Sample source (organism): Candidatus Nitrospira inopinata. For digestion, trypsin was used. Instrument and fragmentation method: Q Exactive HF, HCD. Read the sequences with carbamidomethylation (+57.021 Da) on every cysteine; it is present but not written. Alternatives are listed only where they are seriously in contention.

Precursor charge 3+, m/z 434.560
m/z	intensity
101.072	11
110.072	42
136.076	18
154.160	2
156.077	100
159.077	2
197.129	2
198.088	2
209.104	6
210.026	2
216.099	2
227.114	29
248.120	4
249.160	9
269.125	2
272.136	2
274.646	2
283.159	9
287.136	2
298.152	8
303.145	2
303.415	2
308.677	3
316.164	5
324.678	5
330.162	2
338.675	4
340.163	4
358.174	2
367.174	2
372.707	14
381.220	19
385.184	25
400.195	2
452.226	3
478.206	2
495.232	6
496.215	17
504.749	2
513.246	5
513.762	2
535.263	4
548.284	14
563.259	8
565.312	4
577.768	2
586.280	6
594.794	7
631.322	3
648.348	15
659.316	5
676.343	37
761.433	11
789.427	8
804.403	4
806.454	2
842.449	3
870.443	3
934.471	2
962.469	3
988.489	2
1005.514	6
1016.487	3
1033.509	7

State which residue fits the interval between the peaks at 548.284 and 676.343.
The match is glutamine (Q): gap 128.059, residue mass 128.059.

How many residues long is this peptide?
Residues: 11.

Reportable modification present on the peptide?
Nope.

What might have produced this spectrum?
LYRDQLQSAAH
Estimated probability: 99%
Other candidates: none

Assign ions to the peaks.
* 101.072 = Imm-Q
* 110.072 = Imm-H
* 136.076 = Imm-Y
* 156.077 = y1+
* 159.077 = int. SA
* 198.088 = int. QS-H2O
* 209.104 = y2-H2O+
* 216.099 = int. QS
* 227.114 = y2+
* 248.120 = y5-H2O++
* 249.160 = a2+
* 269.125 = int. QSA-H2O
* 272.136 = int. RD
* 274.646 = b4++
* 287.136 = int. QSA
* 298.152 = y3+
* 330.162 = b5-NH3++
* 338.675 = b5++
* 358.174 = int. QSAA
* 367.174 = y4-H2O+
* 385.184 = y4+
* 400.195 = int. RDQ
* 495.232 = y5-H2O+
* 496.215 = y5-NH3+
* 504.749 = y9-NH3++
* 513.246 = y5+
* 548.284 = b4+
* 563.259 = int. YRDQ
* 586.280 = y10-NH3++
* 594.794 = y10++
* 648.348 = a5+
* 659.316 = b5-NH3+
* 676.343 = b5+
* 761.433 = a6+
* 789.427 = b6+

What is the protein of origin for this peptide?
DUF465 domain-containing protein (NITINOP_2798, A0A0S4KX20), residues 69 to 79.

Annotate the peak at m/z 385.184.
m/z 385.184 represents y4+, namely the last 4 residues (SAAH), charge 1+.

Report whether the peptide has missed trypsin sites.
1 missed: after R3.

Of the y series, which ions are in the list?
y1, y2, y3, y4, y5 and y10.